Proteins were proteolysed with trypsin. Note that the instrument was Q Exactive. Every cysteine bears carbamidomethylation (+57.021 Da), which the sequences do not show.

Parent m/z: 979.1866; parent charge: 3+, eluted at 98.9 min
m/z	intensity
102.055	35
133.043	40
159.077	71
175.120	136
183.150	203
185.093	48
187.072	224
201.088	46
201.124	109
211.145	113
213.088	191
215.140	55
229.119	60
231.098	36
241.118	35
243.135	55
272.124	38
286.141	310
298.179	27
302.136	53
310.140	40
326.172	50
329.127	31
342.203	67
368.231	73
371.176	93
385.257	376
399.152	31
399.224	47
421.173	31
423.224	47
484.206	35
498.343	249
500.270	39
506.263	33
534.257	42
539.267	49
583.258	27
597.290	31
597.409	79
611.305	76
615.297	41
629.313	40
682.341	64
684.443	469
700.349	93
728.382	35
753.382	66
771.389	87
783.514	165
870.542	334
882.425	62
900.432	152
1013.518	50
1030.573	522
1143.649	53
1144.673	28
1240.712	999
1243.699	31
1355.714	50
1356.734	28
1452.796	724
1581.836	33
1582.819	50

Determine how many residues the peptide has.
It has 27 residues.

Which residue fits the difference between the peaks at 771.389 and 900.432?
The peaks are 129.043 apart, matching glutamate (E) with residue mass 129.043.

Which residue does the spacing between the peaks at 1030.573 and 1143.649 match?
It works out to 113.076, which fits leucine or isoleucine (L/I) (residue mass 113.084).

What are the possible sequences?
DAVLTEAAELLDIEPDPLCSVSVLPLR
Probability: 0.99

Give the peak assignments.
1240.712 y11; 1452.796 y13; 1030.573 y9; 684.443 y6; 385.257 y3; 870.542 y8; 286.141 b3; 498.343 y4; 187.072 b2; 183.150 internal PL-CO; 213.088 internal PD; 783.514 y7; 900.432 b9; 175.120 y1; 211.145 internal PL; 201.124 internal LD-CO; 371.176 internal PLC; 700.349 b7; 771.389 b8; 597.409 y5; 611.305 b6-H2O; 368.231 y3-NH3; 159.077 a2; 342.203 internal LLD; 753.382 b8-H2O; 682.341 b7-H2O; 882.425 b9-H2O; 229.119 internal LD; 243.135 internal EL; 215.140 internal LT; 1143.649 y10; 302.136 internal TEA; 326.172 internal DPL; 1013.518 b10; 185.093 internal PD-CO; 423.224 internal PDPL; 399.224 b4; 201.088 internal EA; 310.140 internal PDP; 133.043 C(cam) immonium; 629.313 b6; 500.270 b5; 272.124 internal EAA; 231.098 internal TE; 102.055 E immonium; 1581.836 y14; 583.258 internal PDPLC

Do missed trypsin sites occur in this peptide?
None present.

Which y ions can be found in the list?
y1, y3, y4, y5, y6, y7, y8, y9, y10, y11, y13 and y14.